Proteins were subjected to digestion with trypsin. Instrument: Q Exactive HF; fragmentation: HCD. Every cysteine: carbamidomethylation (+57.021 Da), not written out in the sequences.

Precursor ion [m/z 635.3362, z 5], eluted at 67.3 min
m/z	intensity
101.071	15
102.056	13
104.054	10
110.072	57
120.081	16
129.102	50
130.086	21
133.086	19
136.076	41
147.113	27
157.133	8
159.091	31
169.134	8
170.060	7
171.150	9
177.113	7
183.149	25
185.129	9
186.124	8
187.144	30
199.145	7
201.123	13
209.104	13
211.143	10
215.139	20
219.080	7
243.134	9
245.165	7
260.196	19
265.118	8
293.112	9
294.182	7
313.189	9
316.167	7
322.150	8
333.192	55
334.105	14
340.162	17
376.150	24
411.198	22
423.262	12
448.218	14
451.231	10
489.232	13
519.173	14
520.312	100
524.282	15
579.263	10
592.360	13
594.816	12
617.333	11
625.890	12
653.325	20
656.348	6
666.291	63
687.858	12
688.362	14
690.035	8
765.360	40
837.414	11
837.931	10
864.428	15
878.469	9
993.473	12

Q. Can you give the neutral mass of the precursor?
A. 3171.645 Da; that is (m/z − 1.00728) times 5.

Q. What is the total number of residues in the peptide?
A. Residue count: 28.

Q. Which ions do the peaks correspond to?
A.
147.113: y1
333.192: y2
448.218: y3
579.263: y4
666.291: y5
765.360: y6
864.428: y7
993.473: y8
340.162: b3
411.198: b4
524.282: b5
653.325: b6
837.414: b8
129.102: y1-H2O
130.086: y1-NH3
316.167: y2-NH3
322.150: b3-H2O
157.133: AL-CO internal
171.150: VV-CO internal
183.149: PL-CO internal
185.129: AL internal
187.144: IT-CO internal
199.145: VV internal
209.104: HA internal
211.143: PL internal
215.139: IT internal
219.080: SM internal
243.134: LE internal
313.189: PSK internal
334.105: SMD internal
451.231: HALE internal
102.056: imm E
104.054: imm M
110.072: imm H
159.091: imm W

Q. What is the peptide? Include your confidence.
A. TTHALEPSKPLAHDEKPITIEVVSMDWK - 99%

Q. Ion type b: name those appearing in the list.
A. b3, b4, b5, b6 and b8.